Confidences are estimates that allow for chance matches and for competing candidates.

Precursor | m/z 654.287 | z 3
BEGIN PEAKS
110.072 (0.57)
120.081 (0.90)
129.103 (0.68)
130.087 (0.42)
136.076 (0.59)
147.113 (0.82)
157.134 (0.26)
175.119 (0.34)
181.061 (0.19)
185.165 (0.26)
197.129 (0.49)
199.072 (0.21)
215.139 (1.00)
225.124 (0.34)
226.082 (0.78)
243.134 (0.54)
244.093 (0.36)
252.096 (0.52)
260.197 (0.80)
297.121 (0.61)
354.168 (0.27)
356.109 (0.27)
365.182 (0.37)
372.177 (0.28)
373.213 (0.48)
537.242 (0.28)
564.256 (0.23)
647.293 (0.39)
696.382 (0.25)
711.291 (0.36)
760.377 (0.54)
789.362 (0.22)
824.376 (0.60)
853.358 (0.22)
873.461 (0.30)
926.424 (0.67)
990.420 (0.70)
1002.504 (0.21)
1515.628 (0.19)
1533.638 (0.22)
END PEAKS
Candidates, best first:
- ENALEEDAVHDTM[Oxidation]DDLK | 90%
Chemical formula: C79H125N21O35S; Calculated monoisotopic mass: 1959.8368 Da; Bond coverage: 6 of 16; Neutral mass: 1959.839 Da; Residues the ladder does not order: E1-N2, A3-L4, E5-V9, D11-D15
Peak labels:
H immonium: 110.072
y1-18: 129.103
y1-17: 130.087
y1: 147.113
b2-18: 226.082
b2: 244.093
y2: 260.197
b3-18: 297.121
internal LEE-18: 354.168
internal LEE: 372.177
y7-64: 789.362
y7: 853.358
y8-64: 926.424
y8: 990.420
y13-18: 1515.628
y13: 1533.638

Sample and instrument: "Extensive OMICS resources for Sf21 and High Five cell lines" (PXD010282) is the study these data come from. Species listed for the study: Spodoptera frugiperda and Trichoplusia ni. Recorded for this sample: strain: Sf21; material: cells; extract: tryptic peptides, high pH reversed-phase prefractionated; method: MaxQuant Andromeda peak list, HCD FTMS. Protease used: trypsin. Fragments with a clear isotope pattern were recalculated as singly charged ions.